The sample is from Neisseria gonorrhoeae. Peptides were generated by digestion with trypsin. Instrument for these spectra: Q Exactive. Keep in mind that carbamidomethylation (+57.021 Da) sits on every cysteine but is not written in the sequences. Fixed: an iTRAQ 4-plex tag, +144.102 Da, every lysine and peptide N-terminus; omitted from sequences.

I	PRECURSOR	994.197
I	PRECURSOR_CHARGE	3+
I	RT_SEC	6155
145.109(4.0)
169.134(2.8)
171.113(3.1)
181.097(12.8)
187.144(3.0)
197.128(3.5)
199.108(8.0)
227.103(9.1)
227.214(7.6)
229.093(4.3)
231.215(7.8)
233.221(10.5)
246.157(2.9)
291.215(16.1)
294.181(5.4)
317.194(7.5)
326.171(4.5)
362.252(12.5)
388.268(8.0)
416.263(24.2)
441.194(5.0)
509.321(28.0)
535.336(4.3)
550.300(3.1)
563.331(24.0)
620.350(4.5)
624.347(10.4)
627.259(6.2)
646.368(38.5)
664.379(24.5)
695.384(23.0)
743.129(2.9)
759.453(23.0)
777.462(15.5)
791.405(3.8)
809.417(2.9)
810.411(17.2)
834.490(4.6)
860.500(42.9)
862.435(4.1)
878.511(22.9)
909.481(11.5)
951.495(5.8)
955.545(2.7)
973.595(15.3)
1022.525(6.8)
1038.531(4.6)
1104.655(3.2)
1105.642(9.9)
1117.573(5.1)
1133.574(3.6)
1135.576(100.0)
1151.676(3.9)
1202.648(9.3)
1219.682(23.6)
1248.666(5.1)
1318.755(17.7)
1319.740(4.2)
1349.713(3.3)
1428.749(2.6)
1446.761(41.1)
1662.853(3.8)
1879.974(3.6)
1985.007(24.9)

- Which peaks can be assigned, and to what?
  145.109 -> tag ion, 171.113 -> internal-AV, 181.097 -> internal-PT-H2O, 199.108 -> internal-PT, 227.103 -> internal-EP, 229.093 -> internal-NN, 246.157 -> b1+, 291.215 -> y1+, 317.194 -> b2+, 326.171 -> internal-PEV, 362.252 -> y2+, 388.268 -> a3+, 416.263 -> b3+, 509.321 -> y3+, 535.336 -> a4+, 563.331 -> b4+, 624.347 -> y4+, 627.259 -> internal-PEVDAD, 646.368 -> b5-H2O+, 664.379 -> b5+, 695.384 -> y5+, 759.453 -> b6-H2O+, 777.462 -> b6+, 810.411 -> y6+, 860.500 -> b7-H2O+, 878.511 -> b7+, 909.481 -> y7+, 1038.531 -> y8+, 1105.642 -> b9+, 1117.573 -> y9-H2O+, 1135.576 -> y9+, 1202.648 -> b10-NH3+, 1219.682 -> b10+, 1248.666 -> y10+, 1318.755 -> b11+, 1349.713 -> y11+, 1428.749 -> y12-H2O+, 1446.761 -> y12+

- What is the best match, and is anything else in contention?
  #1 TAVFTITLNNVSEPTLPEVDADFAK 99%